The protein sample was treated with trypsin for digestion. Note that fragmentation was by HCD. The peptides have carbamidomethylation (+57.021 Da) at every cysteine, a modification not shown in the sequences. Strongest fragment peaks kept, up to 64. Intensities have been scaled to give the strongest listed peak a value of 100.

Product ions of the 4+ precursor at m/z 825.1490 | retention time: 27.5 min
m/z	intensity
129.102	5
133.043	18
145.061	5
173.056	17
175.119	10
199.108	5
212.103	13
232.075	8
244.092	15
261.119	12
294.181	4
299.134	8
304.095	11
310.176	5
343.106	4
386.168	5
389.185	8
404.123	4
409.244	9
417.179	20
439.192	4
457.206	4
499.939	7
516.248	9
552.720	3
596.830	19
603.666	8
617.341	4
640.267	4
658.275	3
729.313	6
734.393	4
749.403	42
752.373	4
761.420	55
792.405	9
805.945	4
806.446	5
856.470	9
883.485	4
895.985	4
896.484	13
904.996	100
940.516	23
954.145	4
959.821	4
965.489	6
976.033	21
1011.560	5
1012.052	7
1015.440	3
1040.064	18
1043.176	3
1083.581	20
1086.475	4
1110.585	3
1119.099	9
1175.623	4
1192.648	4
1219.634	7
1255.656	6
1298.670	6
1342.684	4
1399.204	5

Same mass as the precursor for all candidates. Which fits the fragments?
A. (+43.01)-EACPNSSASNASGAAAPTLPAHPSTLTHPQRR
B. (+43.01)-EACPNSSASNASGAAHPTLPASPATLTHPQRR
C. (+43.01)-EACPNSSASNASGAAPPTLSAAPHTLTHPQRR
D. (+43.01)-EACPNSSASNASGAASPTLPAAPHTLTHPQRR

A

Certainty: 99%
Matched peaks:
175.119  y1
1192.648  y10
596.830  y10++
749.403  y13++
499.939  y13+++
805.945  y14++
856.470  y15++
904.996  y16++
603.666  y16+++
940.516  y17++
976.033  y18++
1011.560  y19++
1040.064  y20++
1083.581  y21++
1119.099  y22++
1219.634  y24++
1298.670  y26++
1399.204  y28++
965.489  y29+++
173.056  b1
244.092  b2
404.123  b3
1175.623  y10-NH3
895.985  y16-H2O++
896.484  y16-NH3++
1110.585  y22-NH3++
145.061  a1
199.108  internal PT
212.103  internal PN
232.075  internal AC
299.134  internal PNS
386.168  internal PNSS
409.244  internal PTLP
457.206  internal PNSSA
617.341  internal PTLPAH
133.043  immonium C(cam)
806.446  y14++ M+1